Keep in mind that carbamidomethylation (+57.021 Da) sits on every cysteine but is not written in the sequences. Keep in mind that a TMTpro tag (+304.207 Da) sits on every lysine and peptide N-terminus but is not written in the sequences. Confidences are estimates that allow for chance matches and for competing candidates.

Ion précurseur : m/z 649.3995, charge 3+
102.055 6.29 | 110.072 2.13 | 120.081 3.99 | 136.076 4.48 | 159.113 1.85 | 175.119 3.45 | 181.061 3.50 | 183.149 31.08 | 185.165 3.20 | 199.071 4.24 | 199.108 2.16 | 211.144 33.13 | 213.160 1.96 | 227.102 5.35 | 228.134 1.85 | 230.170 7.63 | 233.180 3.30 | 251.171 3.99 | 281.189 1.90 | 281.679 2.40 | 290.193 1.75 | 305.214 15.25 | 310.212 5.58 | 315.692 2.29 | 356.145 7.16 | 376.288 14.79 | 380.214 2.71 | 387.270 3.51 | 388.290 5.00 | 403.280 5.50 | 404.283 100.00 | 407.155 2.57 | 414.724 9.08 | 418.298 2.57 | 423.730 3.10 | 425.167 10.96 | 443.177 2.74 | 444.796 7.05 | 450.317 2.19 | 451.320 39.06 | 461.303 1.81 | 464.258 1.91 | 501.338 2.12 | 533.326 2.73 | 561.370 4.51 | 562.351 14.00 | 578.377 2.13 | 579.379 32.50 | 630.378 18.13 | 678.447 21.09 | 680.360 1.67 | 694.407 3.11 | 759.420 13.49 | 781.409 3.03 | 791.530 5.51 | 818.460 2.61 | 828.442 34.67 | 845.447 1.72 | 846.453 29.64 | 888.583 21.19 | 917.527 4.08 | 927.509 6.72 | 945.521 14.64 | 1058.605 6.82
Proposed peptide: VPEESVLPLVQK
Confidence in the match: 0.99
Not ruled out: nothing close
Modified residues: only the fixed ones
Elemental formula: C77[13C]14H154N16[15N]4O25
Theoretical neutral mass: 1945.1745 Da
Error: +1.1 ppm
Share of listed intensity explained: 83%
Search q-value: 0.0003
Source protein: Apoptotic chromatin condensation inducer in the nucleus (ACIN1, Q9UKV3)
Position in protein: 495-506
Protein's organism: Homo sapiens
Precursor neutral mass: 1945.177 Da
Residues whose order the peaks leave open: none
Peak identities:
m/z 404.283: b1
m/z 451.320: y1
m/z 828.442: b5-H2O
m/z 211.144: internal-LP
m/z 579.379: y2
m/z 183.149: internal-LP-CO
m/z 846.453: b5
m/z 888.583: y5
m/z 678.447: y3
m/z 630.378: b3
m/z 305.214: cleaved tag
m/z 376.288: a1
m/z 945.521: b6
m/z 562.351: y2-NH3
m/z 759.420: b4
m/z 356.145: internal-PEE
m/z 444.796: y5++
m/z 1058.605: b7
m/z 927.509: b6-H2O
m/z 102.055: immonium E
m/z 310.212: internal-VLP
m/z 791.530: y4
m/z 227.102: internal-PE
m/z 561.370: y2-H2O
m/z 917.527: a6
m/z 185.165: internal-VL-CO
m/z 443.177: internal-PEES
m/z 818.460: a5
m/z 281.679: y2-NH3++
m/z 199.108: internal-PE-CO
m/z 501.338: b2
m/z 213.160: internal-VL
m/z 228.134: internal-VQ
m/z 290.193: y2++

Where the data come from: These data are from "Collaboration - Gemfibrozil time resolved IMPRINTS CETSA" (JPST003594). The sample was taken from Homo sapiens. Experimental condition: strain: PC3; fraction: 12. The digesting enzyme was trypsin. Instrument: Q Exactive (fragmentation by HCD).